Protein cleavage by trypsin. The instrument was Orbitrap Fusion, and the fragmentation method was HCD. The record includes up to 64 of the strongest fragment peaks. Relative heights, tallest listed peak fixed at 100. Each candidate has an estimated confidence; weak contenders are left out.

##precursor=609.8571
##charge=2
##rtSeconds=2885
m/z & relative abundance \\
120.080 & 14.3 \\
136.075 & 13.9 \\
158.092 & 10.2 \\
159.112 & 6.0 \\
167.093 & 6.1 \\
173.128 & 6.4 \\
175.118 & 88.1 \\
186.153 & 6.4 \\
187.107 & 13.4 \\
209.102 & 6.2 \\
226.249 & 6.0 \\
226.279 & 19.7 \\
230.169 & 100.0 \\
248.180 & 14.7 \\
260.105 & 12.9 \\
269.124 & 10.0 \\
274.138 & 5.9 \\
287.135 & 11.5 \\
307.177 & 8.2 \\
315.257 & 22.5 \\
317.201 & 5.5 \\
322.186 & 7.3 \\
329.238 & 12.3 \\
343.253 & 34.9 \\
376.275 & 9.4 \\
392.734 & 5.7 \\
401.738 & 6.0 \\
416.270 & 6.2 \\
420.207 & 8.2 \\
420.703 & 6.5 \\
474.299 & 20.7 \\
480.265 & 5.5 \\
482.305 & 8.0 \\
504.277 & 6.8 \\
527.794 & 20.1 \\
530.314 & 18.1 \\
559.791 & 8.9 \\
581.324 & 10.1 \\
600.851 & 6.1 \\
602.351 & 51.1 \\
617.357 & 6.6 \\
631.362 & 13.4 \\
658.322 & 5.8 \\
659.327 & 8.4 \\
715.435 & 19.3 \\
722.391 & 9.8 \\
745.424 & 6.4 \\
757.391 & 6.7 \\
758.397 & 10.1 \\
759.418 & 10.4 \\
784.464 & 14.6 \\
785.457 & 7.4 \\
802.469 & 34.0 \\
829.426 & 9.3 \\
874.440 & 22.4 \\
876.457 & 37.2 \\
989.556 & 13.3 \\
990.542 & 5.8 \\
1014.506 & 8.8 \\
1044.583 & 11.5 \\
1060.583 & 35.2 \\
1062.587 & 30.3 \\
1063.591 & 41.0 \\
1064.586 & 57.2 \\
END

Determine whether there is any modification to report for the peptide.
Yes, the following: a TMT 6/10/11-plex tag on the N-terminus.

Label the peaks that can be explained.
175.118: y_1
504.277: y_4
617.357: y_5
745.424: y_6
876.457: y_7
343.253: b_1
474.299: b_2
602.351: b_3
715.435: b_4
802.469: b_5
1044.583: b_7
158.092: y_1-NH3
287.135: y_2-NH3
784.464: b_5-H2O
315.257: a_1
600.851: prec-H2O++
230.169: tag ion

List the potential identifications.
[TMT6plex]-IMQLSLER (0.99)

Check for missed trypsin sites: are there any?
No.

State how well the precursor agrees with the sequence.
By calculation the m/z is 609.8575, which means an error of -0.7 ppm.